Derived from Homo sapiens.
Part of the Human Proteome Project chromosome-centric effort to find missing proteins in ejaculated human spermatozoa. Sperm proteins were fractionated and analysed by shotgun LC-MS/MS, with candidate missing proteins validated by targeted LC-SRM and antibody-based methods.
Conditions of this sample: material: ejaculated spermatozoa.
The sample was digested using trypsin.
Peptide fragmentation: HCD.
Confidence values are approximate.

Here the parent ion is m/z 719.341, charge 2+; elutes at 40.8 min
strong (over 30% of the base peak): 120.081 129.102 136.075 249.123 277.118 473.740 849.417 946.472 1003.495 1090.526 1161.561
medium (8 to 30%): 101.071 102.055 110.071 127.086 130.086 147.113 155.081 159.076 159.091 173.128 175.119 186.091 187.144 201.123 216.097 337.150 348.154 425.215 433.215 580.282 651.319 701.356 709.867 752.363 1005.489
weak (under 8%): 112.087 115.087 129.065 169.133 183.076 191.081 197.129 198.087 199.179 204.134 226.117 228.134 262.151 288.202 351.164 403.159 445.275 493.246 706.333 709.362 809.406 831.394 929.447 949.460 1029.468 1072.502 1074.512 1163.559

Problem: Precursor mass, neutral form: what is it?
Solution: Multiplying (m/z − 1.00728) by 2 gives a neutral mass of 1436.667 Da.

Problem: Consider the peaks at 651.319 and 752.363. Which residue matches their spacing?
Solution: The difference is 101.044, which corresponds to threonine (T), residue mass 101.048.

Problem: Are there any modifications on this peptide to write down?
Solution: No, nothing to report.

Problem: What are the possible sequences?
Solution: FEASGPPTAFGNSR (99%)

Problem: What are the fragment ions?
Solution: 175.119 [y1]; 262.151 [y2]; 433.215 [y4]; 580.282 [y5]; 651.319 [y6]; 752.363 [y7]; 849.417 [y8]; 425.215 [y8^2]; 946.472 [y9]; 473.740 [y9^2]; 1003.495 [y10]; 1090.526 [y11]; 1161.561 [y12]; 277.118 [b2]; 348.154 [b3]; 929.447 [y9-17]; 493.246 [y10-18^2]; 249.123 [a2]; 127.086 [int(GP-28)]; 155.081 [int(GP)]; 159.076 [int(AS)]; 198.087 [int(ASG-18)]; 216.097 [int(ASG)]; 102.055 [imm(E)]; 112.087 [imm(R-17)]; 120.081 [imm(F)]

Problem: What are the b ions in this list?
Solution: b2 and b3.

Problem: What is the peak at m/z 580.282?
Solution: That peak, m/z 580.282, is y5: the last 5 residues (FGNSR), charge 1+.

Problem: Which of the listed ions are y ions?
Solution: y1, y2, y4, y5, y6, y7, y8, y9, y10, y11 and y12.